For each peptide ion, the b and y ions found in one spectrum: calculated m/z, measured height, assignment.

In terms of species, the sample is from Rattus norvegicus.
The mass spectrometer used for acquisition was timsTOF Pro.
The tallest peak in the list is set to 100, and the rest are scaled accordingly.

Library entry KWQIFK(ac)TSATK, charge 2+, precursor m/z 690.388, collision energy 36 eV
m/z = 248.160 | h = 100 | annotation = y2
m/z = 406.230 | h = 72 | annotation = y4
m/z = 443.240 | h = 98 | annotation = b3
m/z = 507.277 | h = 70 | annotation = y5
m/z = 556.324 | h = 67 | annotation = b4
m/z = 677.383 | h = 59 | annotation = y6
m/z = 703.393 | h = 30 | annotation = b5
m/z = 824.451 | h = 42 | annotation = y7
m/z = 873.498 | h = 55 | annotation = b6
m/z = 937.535 | h = 69 | annotation = y8
m/z = 1065.594 | h = 50 | annotation = y9
m/z = 1132.615 | h = 39 | annotation = b9
m/z = 1251.673 | h = 29 | annotation = y10

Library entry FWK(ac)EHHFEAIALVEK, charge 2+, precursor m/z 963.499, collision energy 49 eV
m/z = 334.155 | h = 80 | annotation = b2
m/z = 375.224 | h = 100 | annotation = y3
m/z = 488.308 | h = 59 | annotation = y4
m/z = 504.261 | h = 58 | annotation = b3
m/z = 559.345 | h = 90 | annotation = y5
m/z = 633.303 | h = 99 | annotation = b4
m/z = 672.429 | h = 76 | annotation = y6
m/z = 743.466 | h = 83 | annotation = y7
m/z = 770.362 | h = 60 | annotation = b5
m/z = 872.509 | h = 95 | annotation = y8
m/z = 907.421 | h = 42 | annotation = b6
m/z = 1019.577 | h = 65 | annotation = y9
m/z = 1054.489 | h = 52 | annotation = b7
m/z = 1156.636 | h = 39 | annotation = y10
m/z = 1183.532 | h = 40 | annotation = b8
m/z = 1254.569 | h = 51 | annotation = b9
m/z = 1293.695 | h = 71 | annotation = y11
m/z = 1367.653 | h = 26 | annotation = b10
m/z = 1422.738 | h = 12 | annotation = y12
m/z = 1438.690 | h = 30 | annotation = b11
m/z = 1551.774 | h = 48 | annotation = b12
m/z = 1650.843 | h = 73 | annotation = b13

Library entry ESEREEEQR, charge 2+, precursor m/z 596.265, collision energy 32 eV
m/z = 303.178 | h = 100 | annotation = y2
m/z = 432.220 | h = 62 | annotation = y3
m/z = 561.263 | h = 52 | annotation = y4
m/z = 690.305 | h = 41 | annotation = y5
m/z = 760.311 | h = 32 | annotation = b6
m/z = 889.353 | h = 34 | annotation = b7
m/z = 1017.412 | h = 13 | annotation = b8

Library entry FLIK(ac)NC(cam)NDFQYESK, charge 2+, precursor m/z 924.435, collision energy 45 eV
m/z = 234.145 | h = 56 | annotation = y2
m/z = 261.160 | h = 100 | annotation = b2
m/z = 363.187 | h = 45 | annotation = y3
m/z = 374.244 | h = 17 | annotation = b3
m/z = 526.251 | h = 56 | annotation = y4
m/z = 544.349 | h = 58 | annotation = b4
m/z = 654.309 | h = 31 | annotation = y5
m/z = 658.392 | h = 32 | annotation = b5
m/z = 801.378 | h = 47 | annotation = y6
m/z = 818.423 | h = 34 | annotation = b6
m/z = 916.405 | h = 19 | annotation = y7
m/z = 1030.448 | h = 27 | annotation = y8
m/z = 1047.493 | h = 11 | annotation = b8
m/z = 1190.478 | h = 25 | annotation = y9
m/z = 1194.561 | h = 13 | annotation = b9
m/z = 1304.521 | h = 47 | annotation = y10
m/z = 1474.627 | h = 29 | annotation = y11
m/z = 1587.711 | h = 30 | annotation = y12
m/z = 1701.758 | h = 7 | annotation = b13

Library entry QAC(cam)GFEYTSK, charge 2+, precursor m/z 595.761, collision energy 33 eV
m/z = 234.145 | h = 37 | annotation = y2
m/z = 335.193 | h = 51 | annotation = y3
m/z = 360.134 | h = 41 | annotation = b3
m/z = 417.155 | h = 56 | annotation = b4
m/z = 498.256 | h = 65 | annotation = y4
m/z = 627.298 | h = 61 | annotation = y5
m/z = 774.367 | h = 97 | annotation = y6
m/z = 831.388 | h = 100 | annotation = y7
m/z = 856.329 | h = 42 | annotation = b7
m/z = 991.419 | h = 73 | annotation = y8
m/z = 1062.456 | h = 50 | annotation = y9

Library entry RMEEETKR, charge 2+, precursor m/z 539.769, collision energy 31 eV
m/z = 546.234 | h = 100 | annotation = b4
m/z = 662.347 | h = 58 | annotation = y5
m/z = 675.277 | h = 27 | annotation = b5
m/z = 776.324 | h = 67 | annotation = b6
m/z = 791.389 | h = 55 | annotation = y6
m/z = 904.419 | h = 63 | annotation = b7
m/z = 922.430 | h = 49 | annotation = y7